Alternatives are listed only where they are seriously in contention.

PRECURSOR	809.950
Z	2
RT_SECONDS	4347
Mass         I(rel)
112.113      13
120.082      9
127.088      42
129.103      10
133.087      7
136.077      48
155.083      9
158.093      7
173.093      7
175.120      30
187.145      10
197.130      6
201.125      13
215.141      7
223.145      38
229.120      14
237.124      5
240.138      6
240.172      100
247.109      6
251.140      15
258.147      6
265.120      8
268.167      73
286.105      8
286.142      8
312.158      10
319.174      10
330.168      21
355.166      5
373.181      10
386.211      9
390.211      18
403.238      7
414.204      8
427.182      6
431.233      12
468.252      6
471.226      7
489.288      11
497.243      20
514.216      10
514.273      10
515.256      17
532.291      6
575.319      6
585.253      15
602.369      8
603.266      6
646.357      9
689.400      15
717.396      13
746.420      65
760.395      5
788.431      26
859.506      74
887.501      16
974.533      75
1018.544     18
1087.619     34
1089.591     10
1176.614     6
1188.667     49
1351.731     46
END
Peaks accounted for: 175.120 y1 +R, 319.174 y3 +GS, 390.211 y4 +A, 602.369 y6 +LV, 689.400 y7 +S, 746.420 y8 +G, 859.506 y9 +L, 974.533 y10 +D, 1087.619 y11 +L, 1188.667 y12 +T, 1351.731 y13 +Y, 155.083 b1 +[Delta:H(2)C(2)]-Q, 268.167 b2 +L, 431.233 b3 +Y, 760.395 b6 +TLD, 158.093 y1-NH3, 251.140 b2-NH3, 414.204 b3-NH3, 514.273 b4-H2O, 515.256 b4-NH3, 127.088 a1, 240.172 a2, 403.238 a3, 187.145 internal TL-CO, 197.130 internal TL-H2O, 201.125 internal SL, 215.141 internal TL, 229.120 internal LD, 237.124 internal YT-CO, 240.138 internal LGS-H2O, 247.109 internal YT-H2O, 258.147 internal LGS, 265.120 internal YT, 286.142 internal DLG, 312.158 internal TLD-H2O, 330.168 internal TLD, 136.077 immonium Y
Sequence: [Delta:H(2)C(2)]-QLYTLDLGSLVAGSR
Confidence: moderate, 80%
Observed mass: 1617.885 Da

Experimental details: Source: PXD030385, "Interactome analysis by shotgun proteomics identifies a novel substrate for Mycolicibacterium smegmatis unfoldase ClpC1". Sample species: Mycolicibacterium smegmatis MC2 155. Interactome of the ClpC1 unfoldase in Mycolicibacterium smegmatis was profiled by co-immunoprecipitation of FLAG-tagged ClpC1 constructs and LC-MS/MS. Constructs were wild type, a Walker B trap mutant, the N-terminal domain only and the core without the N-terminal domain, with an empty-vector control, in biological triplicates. Sample details: strain: MC2155; treatment: anti-FLAG co-immunoprecipitation. The peptides come from proteins digested with trypsin. The mass spectrometer was Q Exactive.